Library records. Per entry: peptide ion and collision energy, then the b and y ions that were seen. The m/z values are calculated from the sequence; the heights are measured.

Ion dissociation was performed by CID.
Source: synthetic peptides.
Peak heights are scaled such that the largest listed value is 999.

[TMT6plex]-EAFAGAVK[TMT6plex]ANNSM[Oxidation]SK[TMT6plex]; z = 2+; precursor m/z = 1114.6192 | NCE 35
359.213	90	b(1)
376.276	210	y(1)
430.250	90	b(2)
463.308	50	y(2)
498.753	70	y(7)²⁺
577.318	220	b(3)
610.343	60	y(3)
616.874	190	b(8)²⁺
648.355	240	b(4)
677.382	90	y(8)²⁺
697.375	60	y(4)
705.377	150	b(5)
726.916	50	y(9)²⁺
766.435	90	b(11)²⁺
776.414	250	b(6)
790.945	120	y(11)²⁺
809.951	50	b(12)²⁺
811.418	140	y(5)
826.464	160	y(12)²⁺
875.482	240	b(7)
883.469	130	b(13)²⁺
899.998	390	y(13)²⁺
925.461	270	y(6)
926.985	340	b(14)²⁺
935.516	380	y(14)²⁺
996.498	999	y(7)
1232.740	609	b(8)
1303.777	70	b(9)
1353.756	180	y(8)
1417.820	150	b(10)
1452.824	120	y(9)
1523.862	130	y(10)
1531.863	70	b(11)
1580.883	50	y(11)
1618.895	60	b(12)
1651.920	130	y(12)
1765.931	40	b(13)
1798.989	70	y(13)
1852.963	100	b(14)
1870.026	110	y(14)

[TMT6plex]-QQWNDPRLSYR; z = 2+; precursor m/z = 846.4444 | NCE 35
672.367	10	b(3)
786.410	20	b(4)
791.452	869	y(6)
901.437	999	b(5)
1517.770	10	b(10)

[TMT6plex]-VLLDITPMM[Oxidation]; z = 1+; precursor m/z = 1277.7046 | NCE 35
394.146	10	y(3)
442.323	60	b(2)
495.194	10	y(4)
555.407	90	b(3)
670.434	589	b(4)
783.518	410	b(5)
884.565	999	b(6)
949.473	10	y(8)
981.618	20	b(7)
1112.659	190	b(8)

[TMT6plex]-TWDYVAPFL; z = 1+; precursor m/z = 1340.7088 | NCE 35
517.297	20	b(2)
632.324	330	b(3)
795.387	260	b(4)
894.456	559	b(5)
965.493	999	b(6)
1062.546	30	b(7)
1209.614	140	b(8)

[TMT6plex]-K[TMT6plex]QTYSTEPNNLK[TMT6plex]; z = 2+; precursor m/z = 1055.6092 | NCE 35
376.276	150	y(1)
489.360	90	y(2)
587.428	170	b(1)
603.403	70	y(3)
648.864	50	b(7)²⁺
698.370	10	y(10)²⁺
715.487	130	b(2)
717.446	60	y(4)
754.411	30	b(9)²⁺
762.399	10	y(11)²⁺
811.433	130	b(10)²⁺
814.498	999	y(5)
816.534	130	b(3)
867.975	160	b(11)²⁺
943.541	100	y(6)
979.598	190	b(4)
1044.589	50	y(7)
1066.630	70	b(5)
1131.621	170	y(8)
1167.677	120	b(6)
1294.684	90	y(9)
1296.720	809	b(7)
1395.732	90	y(10)
1507.816	110	b(9)
1523.790	110	y(11)
1621.859	120	b(10)
1734.943	140	b(11)

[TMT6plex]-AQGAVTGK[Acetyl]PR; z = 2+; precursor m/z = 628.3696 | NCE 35
272.172	170	y(2)
300.677	30	y(5)²⁺
301.207	519	b(1)
429.266	440	b(2)
442.277	70	y(3)
486.287	250	b(3)
492.787	20	b(8)²⁺
499.299	240	y(4)
541.314	20	b(9)²⁺
557.324	509	b(4)
600.346	470	y(5)
656.393	480	b(5)
699.415	330	y(6)
757.441	290	b(6)
770.452	220	y(7)
814.462	210	b(7)
827.473	859	y(8)
955.532	709	y(9)
984.568	999	b(8)
1081.620	110	b(9)

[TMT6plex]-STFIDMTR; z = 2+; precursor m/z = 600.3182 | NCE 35
175.119	40	y(1)
276.167	10	y(2)
317.202	40	b(1)
407.207	749	y(3)
418.250	30	b(2)
522.234	30	y(4)
565.318	90	b(3)
635.318	20	y(5)
678.402	110	b(4)
782.387	40	y(6)
793.429	999	b(5)
883.434	60	y(7)
924.470	90	b(6)
1025.517	80	b(7)

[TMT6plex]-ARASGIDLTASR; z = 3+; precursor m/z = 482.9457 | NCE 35
175.119	40	y(1)
229.158	40	b(2)²⁺
262.151	10	y(2)
264.676	10	b(3)²⁺
308.192	10	b(4)²⁺
333.188	40	y(3)
336.703	40	b(5)²⁺
393.245	30	b(6)²⁺
416.730	10	y(8)²⁺
434.236	130	y(4)
450.759	999	b(7)²⁺
457.308	20	b(2)
507.301	60	b(8)²⁺
547.320	410	y(5)
557.825	100	b(9)²⁺
593.343	90	b(10)²⁺
636.859	100	b(11)²⁺
662.347	120	y(6)
672.399	10	b(5)
775.431	10	y(7)
832.452	10	y(8)

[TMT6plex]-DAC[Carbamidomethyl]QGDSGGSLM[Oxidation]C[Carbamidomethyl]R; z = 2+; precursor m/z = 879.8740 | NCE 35
345.197	999	b(1)
416.234	333	b(2)
576.265	333	b(3)
704.323	666	b(4)
761.345	333	b(5)
883.376	666	y(8)
1414.551	666	y(13)

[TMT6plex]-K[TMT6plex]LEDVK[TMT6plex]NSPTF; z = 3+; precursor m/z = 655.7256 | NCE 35
267.134	46	y(2)
294.218	61	b(1)²⁺
350.760	46	b(2)²⁺
364.187	138	y(3)
415.281	200	b(3)²⁺
451.219	31	y(4)
472.794	999	b(4)²⁺
511.298	77	y(7)²⁺
522.329	169	b(5)²⁺
565.262	15	y(5)
587.428	230	b(1)
633.332	108	y(9)²⁺
689.874	154	y(10)²⁺
700.512	200	b(2)
757.979	230	b(7)²⁺
801.495	722	b(8)²⁺
829.555	31	b(3)
900.545	46	b(10)²⁺
922.520	92	y(6)
944.582	92	b(4)
1021.588	338	y(7)
1043.650	31	b(5)
1136.615	77	y(8)
1378.742	15	y(10)

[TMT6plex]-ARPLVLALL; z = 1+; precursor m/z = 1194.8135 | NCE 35
429.307	20	y(4)
457.308	190	b(2)
554.361	10	b(3)
667.445	50	b(4)
738.512	170	y(7)
766.514	100	b(5)
879.598	90	b(6)
894.614	60	y(8)
950.635	559	b(7)
1063.719	999	b(8)

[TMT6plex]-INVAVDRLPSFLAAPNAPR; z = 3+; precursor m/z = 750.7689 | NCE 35
272.172	20	y(2)
277.656	10	y(5)²⁺
343.254	110	b(1)
457.252	120	y(4)
499.303	310	b(7)²⁺
554.305	170	y(5)
555.845	90	b(8)²⁺
556.366	140	b(3)
570.812	20	y(11)²⁺
604.372	40	b(9)²⁺
625.342	140	y(6)
627.403	180	b(4)
647.888	20	b(10)²⁺
696.379	260	y(7)
705.404	999	y(13)²⁺
721.422	130	b(11)²⁺
726.471	140	b(5)
762.918	40	y(14)²⁺
777.964	160	b(12)²⁺
809.463	100	y(8)
812.452	50	y(15)²⁺
813.482	300	b(13)²⁺
841.498	370	b(6)
847.970	180	y(16)²⁺
849.001	300	b(14)²⁺
897.527	90	b(15)²⁺
954.549	679	b(16)²⁺
956.531	40	y(9)
990.067	150	b(17)²⁺
997.599	10	b(7)
1038.594	70	b(18)²⁺
1043.563	60	y(10)
1110.683	10	b(8)
1140.616	260	y(11)
1253.700	110	y(12)
1696.995	20	b(14)